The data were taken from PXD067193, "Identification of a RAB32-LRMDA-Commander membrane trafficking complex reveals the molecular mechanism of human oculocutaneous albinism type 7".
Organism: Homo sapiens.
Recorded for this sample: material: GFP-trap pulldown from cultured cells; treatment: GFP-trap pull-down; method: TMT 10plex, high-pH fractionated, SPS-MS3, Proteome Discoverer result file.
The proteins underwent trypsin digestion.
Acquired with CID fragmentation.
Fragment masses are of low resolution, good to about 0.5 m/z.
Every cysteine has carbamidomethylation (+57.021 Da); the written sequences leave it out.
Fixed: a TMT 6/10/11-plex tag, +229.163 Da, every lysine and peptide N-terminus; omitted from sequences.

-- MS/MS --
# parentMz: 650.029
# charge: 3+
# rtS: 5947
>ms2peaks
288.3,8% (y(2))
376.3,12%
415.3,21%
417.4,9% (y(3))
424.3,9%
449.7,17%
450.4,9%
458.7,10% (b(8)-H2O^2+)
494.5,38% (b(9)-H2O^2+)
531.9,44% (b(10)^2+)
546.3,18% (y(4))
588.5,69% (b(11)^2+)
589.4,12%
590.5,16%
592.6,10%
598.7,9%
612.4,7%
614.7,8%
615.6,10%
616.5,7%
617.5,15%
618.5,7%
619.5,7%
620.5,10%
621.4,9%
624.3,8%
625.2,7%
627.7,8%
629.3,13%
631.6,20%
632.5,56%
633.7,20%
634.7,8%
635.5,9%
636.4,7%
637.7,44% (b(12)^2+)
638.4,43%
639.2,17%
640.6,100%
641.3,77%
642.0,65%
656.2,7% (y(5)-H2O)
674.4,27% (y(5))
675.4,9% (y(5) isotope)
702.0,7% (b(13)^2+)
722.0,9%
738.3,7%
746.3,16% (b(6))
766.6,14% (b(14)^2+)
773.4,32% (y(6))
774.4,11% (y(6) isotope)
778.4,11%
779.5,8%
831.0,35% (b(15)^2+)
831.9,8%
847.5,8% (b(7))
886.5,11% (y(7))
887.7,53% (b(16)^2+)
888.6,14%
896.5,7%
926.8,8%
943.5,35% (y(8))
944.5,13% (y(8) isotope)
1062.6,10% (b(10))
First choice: FVGGGVTSAGLVQEEIR (0.99)
Intensity explained: 42%
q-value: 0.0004
Protein: Poly(ADP-ribose) glycohydrolase (PARG, Q86W56)
Location: 742-758
Taxon: Homo sapiens
Measured neutral mass: 1947.065 Da
Residues whose order the peaks leave open: F1-V6, S8-A9